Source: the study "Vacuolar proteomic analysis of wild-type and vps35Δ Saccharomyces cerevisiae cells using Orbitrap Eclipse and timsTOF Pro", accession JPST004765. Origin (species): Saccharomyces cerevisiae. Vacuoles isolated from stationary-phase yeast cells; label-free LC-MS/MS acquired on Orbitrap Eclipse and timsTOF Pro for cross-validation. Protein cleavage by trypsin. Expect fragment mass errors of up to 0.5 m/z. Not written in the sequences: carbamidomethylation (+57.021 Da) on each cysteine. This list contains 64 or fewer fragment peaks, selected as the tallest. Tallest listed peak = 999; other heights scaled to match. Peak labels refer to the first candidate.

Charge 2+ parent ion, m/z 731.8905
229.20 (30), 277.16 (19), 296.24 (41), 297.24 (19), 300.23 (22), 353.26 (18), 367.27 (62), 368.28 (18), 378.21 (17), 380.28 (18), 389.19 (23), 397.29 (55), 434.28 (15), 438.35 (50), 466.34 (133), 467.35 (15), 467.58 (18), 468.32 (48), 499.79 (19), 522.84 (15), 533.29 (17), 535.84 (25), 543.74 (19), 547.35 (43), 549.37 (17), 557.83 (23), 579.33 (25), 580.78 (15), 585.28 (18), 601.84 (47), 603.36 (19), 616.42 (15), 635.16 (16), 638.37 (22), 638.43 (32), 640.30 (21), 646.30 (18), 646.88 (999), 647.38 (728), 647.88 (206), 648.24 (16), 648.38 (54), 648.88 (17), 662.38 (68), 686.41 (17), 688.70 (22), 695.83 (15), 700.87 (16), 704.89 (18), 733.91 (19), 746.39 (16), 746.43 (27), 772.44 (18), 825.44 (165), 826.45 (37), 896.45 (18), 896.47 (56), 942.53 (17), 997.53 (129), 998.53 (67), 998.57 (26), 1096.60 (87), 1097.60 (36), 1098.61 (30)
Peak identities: y5 at 547.35, y6 +D at 662.38, y7 +Y at 825.44, y8 +A at 896.47, y9 +T at 997.53, y10 +V at 1096.60, y12++ +PV at 646.88, b4 at 367.27, b5 +V at 466.34, b7 +TA at 638.43, a5 at 438.35, b4 iso1 at 368.28, b5 iso1 at 467.35, y7 iso1 at 826.45, y9 iso1 at 998.53, y10 iso1 at 1097.60
Leading candidate: GIPVVTAYDTLGEK
Reliability: high
PTMs: none
Formula: C66H107N15O22
Theoretical neutral mass: 1461.7715 Da
Precursor error: -3.5 ppm
Protein: Long-chain-fatty-acid--CoA ligase 1 (FAA1, P30624)
Residues: 150-163
Protein's organism: Saccharomyces cerevisiae
Precursor neutral mass: 1461.766 Da
Specificity: one end was not made by the enzyme
Residues the ladder does not order: G1-I2, P3-V4, T10-K14